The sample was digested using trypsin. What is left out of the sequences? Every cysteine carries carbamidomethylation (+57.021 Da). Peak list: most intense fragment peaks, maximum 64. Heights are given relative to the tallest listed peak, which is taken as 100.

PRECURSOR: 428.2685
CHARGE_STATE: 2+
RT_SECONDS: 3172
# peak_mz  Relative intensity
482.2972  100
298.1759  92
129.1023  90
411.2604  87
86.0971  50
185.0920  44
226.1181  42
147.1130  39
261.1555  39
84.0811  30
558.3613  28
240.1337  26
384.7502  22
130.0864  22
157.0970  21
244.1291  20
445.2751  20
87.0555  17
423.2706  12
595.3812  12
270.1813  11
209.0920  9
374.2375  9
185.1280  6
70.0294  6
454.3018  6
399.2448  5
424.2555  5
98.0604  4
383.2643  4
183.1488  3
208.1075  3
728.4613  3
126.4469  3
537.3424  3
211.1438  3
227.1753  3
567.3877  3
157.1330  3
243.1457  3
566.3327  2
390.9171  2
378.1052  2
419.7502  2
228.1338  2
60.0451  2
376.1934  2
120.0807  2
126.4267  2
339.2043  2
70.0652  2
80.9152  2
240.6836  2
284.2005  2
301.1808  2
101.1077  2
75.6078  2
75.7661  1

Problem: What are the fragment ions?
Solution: 147.1130: y1 +K, 261.1555: y2 +N, 374.2375: y3 +L, 445.2751: y4 +A, 558.3613: y5 +I, 298.1759: b3 +PTV, 411.2604: b4 +I, 482.2972: b5 +A, 595.3812: b6 +L, 129.1023: y1-H2O, 130.0864: y1-NH3, 243.1457: y2-H2O, 244.1291: y2-NH3, 270.1813: a3, 383.2643: a4, 454.3018: a5, 567.3877: a6, 157.1330: internal IA-CO, 185.1280: internal IA, 228.1338: internal LN, 70.0652: imm(P), 84.0811: imm(K-NH3), 86.0971: imm(L/I), 87.0555: imm(N), 101.1077: imm(K)

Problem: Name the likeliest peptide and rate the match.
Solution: PTVIALNK (0.98)